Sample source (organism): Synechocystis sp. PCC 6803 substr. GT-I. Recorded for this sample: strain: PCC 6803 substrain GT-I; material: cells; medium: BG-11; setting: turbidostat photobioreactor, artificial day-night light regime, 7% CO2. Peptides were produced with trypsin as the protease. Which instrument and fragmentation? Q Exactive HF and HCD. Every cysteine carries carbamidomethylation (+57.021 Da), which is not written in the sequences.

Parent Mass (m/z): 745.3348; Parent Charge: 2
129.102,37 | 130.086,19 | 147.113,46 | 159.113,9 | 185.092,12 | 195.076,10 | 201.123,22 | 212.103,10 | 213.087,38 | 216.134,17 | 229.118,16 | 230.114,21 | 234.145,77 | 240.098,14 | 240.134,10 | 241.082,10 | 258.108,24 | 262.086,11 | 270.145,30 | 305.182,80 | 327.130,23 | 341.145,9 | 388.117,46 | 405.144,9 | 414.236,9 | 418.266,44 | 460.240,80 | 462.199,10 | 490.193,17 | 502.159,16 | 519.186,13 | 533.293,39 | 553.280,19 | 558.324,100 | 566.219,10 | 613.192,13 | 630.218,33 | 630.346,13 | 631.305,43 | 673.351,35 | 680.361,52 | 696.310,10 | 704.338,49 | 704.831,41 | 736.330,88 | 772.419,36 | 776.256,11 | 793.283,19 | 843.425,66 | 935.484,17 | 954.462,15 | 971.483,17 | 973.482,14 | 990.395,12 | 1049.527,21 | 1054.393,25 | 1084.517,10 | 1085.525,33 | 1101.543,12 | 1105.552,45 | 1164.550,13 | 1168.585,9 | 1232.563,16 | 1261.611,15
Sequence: QEM(ox)NQYFDIASK
Reliability: 99%
Competing matches: none close
Formula: C64H96N16O23S
Calculated mass: 1488.6555 Da
Precursor mass error: -0.3 ppm
Share of listed intensity explained: 54%
Backbone bonds with an ion: 10 of 11
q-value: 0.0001
Protein: Phycobiliprotein ApcE (apcE, Q55544)
Protein positions: 618-629
Organism: Synechocystis sp.
Precursor neutral mass: 1488.655 Da
Peak identities: 736.330 parent-18^2, 305.182 y3, 234.145 y2, 843.425 y7, 680.361 y6, 147.113 y1, 388.117 b3-17, 418.266 y4, 533.293 y5, 129.102 y1-18, 1085.525 y9, 630.218 b5-17, 1054.393 b8-18, 258.108 b2, 201.123 internal-DI-28, 230.114 a2, 793.283 b6-17, 130.086 y1-17, 971.483 y8, 216.134 y2-18, 229.118 internal-DI, 502.159 b4-17, 1232.563 y10, 954.462 y8-17, 240.098 b2-18, 519.186 b4, 262.086 internal-M(ox)N, 241.082 b2-17, 405.144 b3, 341.145 b3-64